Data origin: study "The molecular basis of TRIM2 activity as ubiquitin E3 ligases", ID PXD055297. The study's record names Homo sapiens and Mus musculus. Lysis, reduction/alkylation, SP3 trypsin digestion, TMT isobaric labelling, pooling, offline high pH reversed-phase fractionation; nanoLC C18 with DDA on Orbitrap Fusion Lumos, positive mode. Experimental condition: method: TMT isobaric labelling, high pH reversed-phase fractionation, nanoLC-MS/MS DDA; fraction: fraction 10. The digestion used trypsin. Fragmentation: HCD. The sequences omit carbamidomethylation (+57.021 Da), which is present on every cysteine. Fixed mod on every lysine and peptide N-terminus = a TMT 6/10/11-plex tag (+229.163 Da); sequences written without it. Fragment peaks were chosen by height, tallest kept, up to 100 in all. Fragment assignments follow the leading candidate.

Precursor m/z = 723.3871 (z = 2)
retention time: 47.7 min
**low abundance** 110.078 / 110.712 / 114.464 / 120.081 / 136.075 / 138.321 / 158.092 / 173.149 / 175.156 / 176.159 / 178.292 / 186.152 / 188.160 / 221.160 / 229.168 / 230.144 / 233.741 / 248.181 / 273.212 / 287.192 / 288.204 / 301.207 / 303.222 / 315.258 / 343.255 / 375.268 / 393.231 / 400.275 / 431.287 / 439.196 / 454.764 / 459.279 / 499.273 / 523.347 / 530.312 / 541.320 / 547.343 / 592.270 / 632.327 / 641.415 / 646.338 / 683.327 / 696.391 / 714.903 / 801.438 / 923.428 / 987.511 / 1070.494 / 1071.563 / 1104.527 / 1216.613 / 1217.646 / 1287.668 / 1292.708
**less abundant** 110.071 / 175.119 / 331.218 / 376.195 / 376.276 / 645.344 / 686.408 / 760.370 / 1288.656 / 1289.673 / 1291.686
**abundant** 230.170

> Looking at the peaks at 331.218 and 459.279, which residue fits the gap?
Spacing 128.061 -> glutamine (Q), residue mass 128.059.

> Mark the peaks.
376.276 (y1 +K); 523.347 (y2 +F); 686.408 (y3 +Y); 801.438 (y4 +D); 987.511 (y6 +AN(+0.98)); 331.218 (b1 +T); 459.279 (b2 +Q); 530.312 (b3 +A); 645.344 (b4 +N(+0.98)); 760.370 (b5 +D); 923.428 (b6 +Y); 1070.494 (b7 +F); 303.222 (a1); 431.287 (a2); 120.081 (immonium F); 136.075 (immonium Y); 230.170 (tag ion)

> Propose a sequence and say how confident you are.
TQAN(+0.98)DYFK
Confidence: 99%

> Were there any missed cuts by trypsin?
No missed sites.

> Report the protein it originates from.
Serine/threonine-protein phosphatase 5 (PPP5C, P53041, Homo sapiens), residues 33 to 40 (shared; other genes: 1).